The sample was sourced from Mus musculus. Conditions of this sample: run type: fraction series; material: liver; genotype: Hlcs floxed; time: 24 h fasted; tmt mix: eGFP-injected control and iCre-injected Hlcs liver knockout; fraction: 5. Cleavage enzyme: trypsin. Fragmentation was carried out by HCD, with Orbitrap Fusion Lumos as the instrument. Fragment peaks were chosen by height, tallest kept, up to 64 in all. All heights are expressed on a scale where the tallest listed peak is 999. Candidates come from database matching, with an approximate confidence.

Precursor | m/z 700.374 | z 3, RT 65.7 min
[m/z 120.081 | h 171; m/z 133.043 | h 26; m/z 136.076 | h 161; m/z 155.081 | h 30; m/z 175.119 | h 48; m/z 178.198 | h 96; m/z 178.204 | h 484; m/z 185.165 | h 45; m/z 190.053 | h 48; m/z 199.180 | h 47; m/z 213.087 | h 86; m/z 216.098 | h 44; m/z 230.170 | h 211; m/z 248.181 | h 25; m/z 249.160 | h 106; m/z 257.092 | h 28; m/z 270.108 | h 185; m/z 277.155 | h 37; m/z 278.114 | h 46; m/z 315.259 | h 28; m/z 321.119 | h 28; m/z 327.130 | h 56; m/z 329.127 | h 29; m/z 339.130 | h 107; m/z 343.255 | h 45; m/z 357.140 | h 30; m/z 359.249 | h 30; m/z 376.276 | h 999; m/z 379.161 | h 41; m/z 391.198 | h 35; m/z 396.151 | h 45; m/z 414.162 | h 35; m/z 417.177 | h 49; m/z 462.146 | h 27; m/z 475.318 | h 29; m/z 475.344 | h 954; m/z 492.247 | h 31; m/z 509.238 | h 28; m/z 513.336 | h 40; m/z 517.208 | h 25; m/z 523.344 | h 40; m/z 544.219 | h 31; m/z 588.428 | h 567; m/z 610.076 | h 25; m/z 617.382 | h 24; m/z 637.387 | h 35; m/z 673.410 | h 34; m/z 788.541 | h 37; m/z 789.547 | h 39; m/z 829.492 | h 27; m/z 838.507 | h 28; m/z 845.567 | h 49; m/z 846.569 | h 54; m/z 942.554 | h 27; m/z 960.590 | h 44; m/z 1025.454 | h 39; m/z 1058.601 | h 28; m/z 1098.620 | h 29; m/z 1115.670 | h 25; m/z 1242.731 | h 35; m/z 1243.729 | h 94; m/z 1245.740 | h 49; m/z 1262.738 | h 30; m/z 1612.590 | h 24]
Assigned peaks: 120.081 F immonium | 133.043 C(cam) immonium | 136.076 Y immonium | 155.081 internal GP | 213.087 internal PD | 216.098 internal NT | 230.170 whole tag | 249.160 a2 | 270.108 internal GPD | 277.155 b2 | 278.114 internal YN | 327.130 internal GPDG | 357.140 internal PDGS | 359.249 y1-NH3 | 376.276 y1 | 379.161 internal YNT | 391.198 b3 | 417.177 internal FGPD | 475.344 y2 | 492.247 b4 | 588.428 y3 | 788.541 y5 | 845.567 y6 | 960.590 y7 | 1243.729 y10-H2O
Hits:
- LYNTC[Carbamidomethyl]SVFGPDGSLLVK[TMT6plex] (99%)
Monoisotopic mass: 2098.0972 Da
Intensity explained: 68%
Cleavages seen: 9 of 16
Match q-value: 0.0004
Precursor neutral mass: 2098.100 Da